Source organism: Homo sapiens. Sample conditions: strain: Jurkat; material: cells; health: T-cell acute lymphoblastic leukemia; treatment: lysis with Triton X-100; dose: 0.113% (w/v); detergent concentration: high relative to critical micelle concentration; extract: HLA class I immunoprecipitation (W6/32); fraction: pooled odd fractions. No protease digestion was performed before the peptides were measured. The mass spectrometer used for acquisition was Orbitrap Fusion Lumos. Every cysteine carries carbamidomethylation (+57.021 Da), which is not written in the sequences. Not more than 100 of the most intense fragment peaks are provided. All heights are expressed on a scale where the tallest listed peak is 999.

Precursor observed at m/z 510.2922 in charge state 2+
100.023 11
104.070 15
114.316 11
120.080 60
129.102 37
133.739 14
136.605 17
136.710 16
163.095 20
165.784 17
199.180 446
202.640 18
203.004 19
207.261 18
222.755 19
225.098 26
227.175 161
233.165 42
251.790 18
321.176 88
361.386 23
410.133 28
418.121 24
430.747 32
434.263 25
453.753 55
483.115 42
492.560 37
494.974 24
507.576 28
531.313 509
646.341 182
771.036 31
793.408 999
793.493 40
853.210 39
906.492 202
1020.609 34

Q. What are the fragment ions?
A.
321.176,y3
434.263,y4
531.313,y5
646.341,y6
793.408,y7
906.492,y8
453.753,y8 2+
227.175,b2
129.102,y1-H2O
199.180,a2
120.080,immonium F

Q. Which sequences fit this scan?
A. LLFDPISSK
Reliability: 99%

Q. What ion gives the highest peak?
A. Identity of m/z 793.408: y7 - the last 7 residues (FDPISSK), charge 1+.

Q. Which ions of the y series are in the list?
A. y3, y4, y5, y6, y7 and y8.